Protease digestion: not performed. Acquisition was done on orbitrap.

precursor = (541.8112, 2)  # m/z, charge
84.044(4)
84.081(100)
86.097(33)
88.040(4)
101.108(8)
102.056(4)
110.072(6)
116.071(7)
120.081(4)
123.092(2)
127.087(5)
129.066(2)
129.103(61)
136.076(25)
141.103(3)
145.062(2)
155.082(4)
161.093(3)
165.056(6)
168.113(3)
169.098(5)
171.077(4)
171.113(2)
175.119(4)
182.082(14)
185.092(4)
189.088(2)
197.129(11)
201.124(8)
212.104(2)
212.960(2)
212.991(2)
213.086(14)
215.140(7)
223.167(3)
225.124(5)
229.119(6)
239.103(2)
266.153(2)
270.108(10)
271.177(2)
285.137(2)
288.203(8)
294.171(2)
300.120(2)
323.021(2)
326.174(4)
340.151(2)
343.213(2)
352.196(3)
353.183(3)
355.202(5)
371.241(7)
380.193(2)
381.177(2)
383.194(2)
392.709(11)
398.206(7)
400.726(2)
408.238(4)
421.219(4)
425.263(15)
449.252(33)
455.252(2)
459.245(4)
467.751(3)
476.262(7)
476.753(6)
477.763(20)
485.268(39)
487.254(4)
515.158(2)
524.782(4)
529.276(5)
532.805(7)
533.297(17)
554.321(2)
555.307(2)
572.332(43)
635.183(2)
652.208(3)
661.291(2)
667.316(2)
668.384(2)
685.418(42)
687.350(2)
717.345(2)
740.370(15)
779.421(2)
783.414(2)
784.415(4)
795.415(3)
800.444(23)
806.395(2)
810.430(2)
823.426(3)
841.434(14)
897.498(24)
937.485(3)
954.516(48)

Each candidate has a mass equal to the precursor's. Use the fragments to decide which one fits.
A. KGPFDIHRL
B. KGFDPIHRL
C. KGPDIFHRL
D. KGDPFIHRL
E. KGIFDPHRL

C, namely KGPDIFHRL.

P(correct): 99%
Peak identities:
mz,ion
84.081,immonium K-NH3
86.097,immonium L/I
88.040,immonium D
101.108,a1
110.072,immonium H
120.081,immonium F
127.087,GP-CO internal
155.082,GP internal
168.113,b2-H2O
169.098,b2-NH3
185.092,PD-CO internal
201.124,DI-CO internal
213.086,PD internal
229.119,DI internal
266.153,b3-NH3
270.108,GPD internal
271.177,y2-NH3
285.137,FH internal
288.203,y2
294.171,HR internal
326.174,PDI internal
343.213,y5²⁺
380.193,b4-H2O
381.177,b4-NH3
383.194,GPDI internal
398.206,b4
400.726,y6²⁺
408.238,y3-NH3
425.263,y3
449.252,y7²⁺
467.751,b8-NH3²⁺
476.262,b8²⁺
477.763,y8²⁺
532.805,parent-H2O²⁺
533.297,parent-NH3²⁺
554.321,y4-H2O
555.307,y4-NH3
572.332,y4
668.384,y5-NH3
685.418,y5
783.414,y6-NH3
795.415,b7
800.444,y6
897.498,y7
937.485,y8-NH3
954.516,y8